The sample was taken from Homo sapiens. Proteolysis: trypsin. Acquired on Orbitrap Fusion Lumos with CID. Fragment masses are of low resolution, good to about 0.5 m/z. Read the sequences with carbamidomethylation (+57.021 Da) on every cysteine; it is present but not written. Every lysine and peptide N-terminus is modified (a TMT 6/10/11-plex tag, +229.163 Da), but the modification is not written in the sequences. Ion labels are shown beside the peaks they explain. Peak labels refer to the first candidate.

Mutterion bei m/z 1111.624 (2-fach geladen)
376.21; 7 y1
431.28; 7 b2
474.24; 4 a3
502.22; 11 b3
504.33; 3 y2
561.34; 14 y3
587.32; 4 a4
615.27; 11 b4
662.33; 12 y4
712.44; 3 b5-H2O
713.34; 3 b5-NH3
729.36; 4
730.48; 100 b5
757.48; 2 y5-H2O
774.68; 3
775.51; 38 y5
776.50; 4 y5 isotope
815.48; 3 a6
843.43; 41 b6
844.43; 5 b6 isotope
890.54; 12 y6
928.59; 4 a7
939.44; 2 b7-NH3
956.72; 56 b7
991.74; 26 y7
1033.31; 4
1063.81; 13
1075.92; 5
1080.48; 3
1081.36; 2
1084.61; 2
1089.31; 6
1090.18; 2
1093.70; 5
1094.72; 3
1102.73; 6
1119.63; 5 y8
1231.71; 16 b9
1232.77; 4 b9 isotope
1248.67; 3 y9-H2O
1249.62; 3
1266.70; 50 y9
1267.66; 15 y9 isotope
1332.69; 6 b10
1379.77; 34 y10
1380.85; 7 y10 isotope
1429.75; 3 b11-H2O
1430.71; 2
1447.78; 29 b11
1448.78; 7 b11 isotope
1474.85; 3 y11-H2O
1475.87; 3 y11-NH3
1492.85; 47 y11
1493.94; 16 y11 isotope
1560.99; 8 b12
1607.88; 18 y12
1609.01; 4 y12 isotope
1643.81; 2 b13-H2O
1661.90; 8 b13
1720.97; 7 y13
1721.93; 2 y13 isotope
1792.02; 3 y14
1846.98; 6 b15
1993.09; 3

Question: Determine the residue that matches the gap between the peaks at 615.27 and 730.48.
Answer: With a residue mass of 115.03, aspartate (D) matches the gap of 115.21.

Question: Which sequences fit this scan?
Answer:
#1 SNALDIIFQTDLTGQK | 99%